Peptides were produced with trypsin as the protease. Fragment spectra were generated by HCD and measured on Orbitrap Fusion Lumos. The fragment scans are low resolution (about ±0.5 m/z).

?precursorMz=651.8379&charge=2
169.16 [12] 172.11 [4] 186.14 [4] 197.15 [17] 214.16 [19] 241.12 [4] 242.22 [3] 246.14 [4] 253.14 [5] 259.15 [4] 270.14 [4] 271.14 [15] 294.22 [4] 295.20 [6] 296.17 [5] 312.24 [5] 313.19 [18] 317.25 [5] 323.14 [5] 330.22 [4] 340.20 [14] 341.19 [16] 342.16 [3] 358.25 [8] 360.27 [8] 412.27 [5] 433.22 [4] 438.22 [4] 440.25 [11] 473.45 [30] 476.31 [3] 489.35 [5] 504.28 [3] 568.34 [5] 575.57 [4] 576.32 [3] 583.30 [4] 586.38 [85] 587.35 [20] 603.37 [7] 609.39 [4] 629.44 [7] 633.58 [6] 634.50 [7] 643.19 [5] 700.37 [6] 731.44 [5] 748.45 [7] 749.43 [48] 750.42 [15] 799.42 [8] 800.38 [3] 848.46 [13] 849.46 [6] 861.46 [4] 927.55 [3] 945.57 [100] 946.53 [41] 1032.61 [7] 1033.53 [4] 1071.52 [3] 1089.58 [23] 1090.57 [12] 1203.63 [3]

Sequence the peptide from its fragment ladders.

Neutral mass 1301.661 Da (precursor m/z 651.8379, 2+).

Take water plus a proton (19.018) as the start and read the y series from the C-terminus:
y2 246.14: +227.12 = a mass that would fit A + R, or K/Q + V, or L/I + N
y3 317.25: +71.11 = A
y5 489.35: +172.10 = a mass that would fit A + T, or D + G
y6 586.38: +97.03 = P
y7 749.43: +163.05 = Y
y8 848.46: +99.03 = V
y9 945.57: +97.11 = P
y10 1032.61: +87.04 = S
y11 1089.58: +56.97 = G
y12 1203.63: +114.05 = N
End of the y ladder to MH+: 99.04 = V

b ions, from the N-terminus, starting at a proton (1.007):
b2 214.16: +213.15 = a mass that would fit G + R, or N + V
b3 271.14: +56.98 = G
b4 358.25: +87.11 = S

So far the sequence reads VNGSPVYP[gap 172.10]A[gap 227.12], with masses in place of the unread parts.

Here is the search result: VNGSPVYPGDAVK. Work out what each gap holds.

The gap of 172.10 is GD, calculated 172.048.
The gap of 227.12 is VK, calculated 227.163.
The whole peptide comes to 1301.662 Da, against 1301.661 measured.

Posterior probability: 0.99
Fragment matches: y2 +VK = 246.14, y3 +A = 317.25, y5 +GD = 489.35, y6 +P = 586.38, y7 +Y = 749.43, y8 +V = 848.46, y9 +P = 945.57, y9++ = 473.45, y10 +S = 1032.61, y11 +G = 1089.58, y12 +N = 1203.63, b2 +VN = 214.16, b3 +G = 271.14, b4 +S = 358.25, y6-H2O = 568.34, y7-H2O = 731.44, y9-H2O = 927.55, y11-H2O = 1071.52, b2-NH3 = 197.15, b3-H2O = 253.14, b4-H2O = 340.20, b4-NH3 = 341.19, b5-NH3 = 438.22, b7-NH3 = 700.37, a2 = 186.14, a4 = 330.22, y6 13C = 587.35, y7 13C = 750.42, y8 13C = 849.46, y9 13C = 946.53, y10 13C = 1033.53, y11 13C = 1090.57